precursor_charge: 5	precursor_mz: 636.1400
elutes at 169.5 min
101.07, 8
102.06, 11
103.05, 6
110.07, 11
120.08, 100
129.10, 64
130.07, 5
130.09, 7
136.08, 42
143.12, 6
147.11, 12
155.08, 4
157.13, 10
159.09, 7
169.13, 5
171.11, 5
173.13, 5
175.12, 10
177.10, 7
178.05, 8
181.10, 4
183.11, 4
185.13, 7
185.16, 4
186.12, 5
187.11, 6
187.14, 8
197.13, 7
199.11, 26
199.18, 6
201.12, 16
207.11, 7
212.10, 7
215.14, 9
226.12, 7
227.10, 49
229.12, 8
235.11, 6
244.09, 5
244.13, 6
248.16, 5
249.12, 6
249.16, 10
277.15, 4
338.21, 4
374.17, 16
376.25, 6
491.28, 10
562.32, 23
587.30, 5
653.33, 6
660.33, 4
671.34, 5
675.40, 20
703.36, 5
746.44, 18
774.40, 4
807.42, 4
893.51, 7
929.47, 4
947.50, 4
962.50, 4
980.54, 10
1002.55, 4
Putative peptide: PEFPTVKYPNPEEGKGVLTLSFALADKTK 0.90
Chemical formula: C147H230N34O44 | Bonds covered: 14 of 28 | Source protein: Phosphopentomutase (PGM2, Q96G03) | Order not fixed by the main ion series: P1-E2, P4-V6, K7-Y8, P9-N10, P11-L20
Assignments:
Imm-F: 120.08
y1-H2O: 129.10
b2: 227.10
Imm-Y: 136.08
a2: 199.11
y5: 562.32
y6: 675.40
y7: 746.44
internal-TV: 201.12
b3: 374.17
y1: 147.11
Imm-E: 102.06
internal-AL-CO: 157.13
y9: 980.54
y4: 491.28
internal-LT: 215.14
internal-LT-CO: 187.14
internal-LT-H2O: 197.13
internal-AL: 185.13
internal-SF-CO: 207.11
y1-NH3: 130.09
internal-PN: 212.10
y8: 893.51
internal-DK: 244.13
b6-H2O: 653.33
y3: 376.25
internal-SF: 235.11
b10++: 587.30
internal-TV-CO: 173.13
internal-GK: 186.12
y2: 248.16
b6: 671.34
y19++: 1002.55
b8: 962.50
internal-TV-H2O: 183.11
y6++: 338.21

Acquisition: In terms of species, the sample is from Homo sapiens. Conditions of this sample: material: peripheral blood mononuclear cells; treatment: inflammatory stimulation; extract: cytoplasmic protein fraction; method: Q Exactive, shotgun LC-MS/MS. Fragmentation was done with HCD.